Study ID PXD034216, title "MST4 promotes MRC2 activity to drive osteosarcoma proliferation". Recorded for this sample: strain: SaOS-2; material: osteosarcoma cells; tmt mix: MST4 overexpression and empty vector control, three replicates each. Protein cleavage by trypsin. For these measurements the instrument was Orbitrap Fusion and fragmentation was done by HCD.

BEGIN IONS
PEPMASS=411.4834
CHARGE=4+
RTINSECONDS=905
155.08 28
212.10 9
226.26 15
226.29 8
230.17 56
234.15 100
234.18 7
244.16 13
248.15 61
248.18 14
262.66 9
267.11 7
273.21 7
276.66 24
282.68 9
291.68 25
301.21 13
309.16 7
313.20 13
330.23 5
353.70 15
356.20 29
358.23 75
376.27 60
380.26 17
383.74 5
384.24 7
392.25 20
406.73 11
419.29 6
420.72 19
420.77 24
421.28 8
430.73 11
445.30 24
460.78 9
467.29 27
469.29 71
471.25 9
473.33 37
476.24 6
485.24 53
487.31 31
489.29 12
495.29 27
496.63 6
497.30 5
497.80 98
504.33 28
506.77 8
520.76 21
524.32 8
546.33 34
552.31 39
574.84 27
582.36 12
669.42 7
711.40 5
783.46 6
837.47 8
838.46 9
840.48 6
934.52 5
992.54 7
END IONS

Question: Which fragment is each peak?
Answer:
376.27 y1
504.33 y2
445.30 b2
582.36 b3
291.68 b3^2
711.40 b4
356.20 b4^2
420.72 b5^2
485.24 b6^2
520.76 b7^2
487.31 y2-17
244.16 y2-17^2
282.68 b3-18^2
476.24 b6-18^2
230.17 whole tag

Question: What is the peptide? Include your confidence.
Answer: SK[TMT6plex]HEEEAVQK[TMT6plex], probability 0.99

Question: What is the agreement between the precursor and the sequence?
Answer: We calculate m/z 411.4846, so the error is -2.8 ppm.

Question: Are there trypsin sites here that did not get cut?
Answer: 1 (after K2).

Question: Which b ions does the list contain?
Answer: b2, b3, b4, b5, b6 and b7.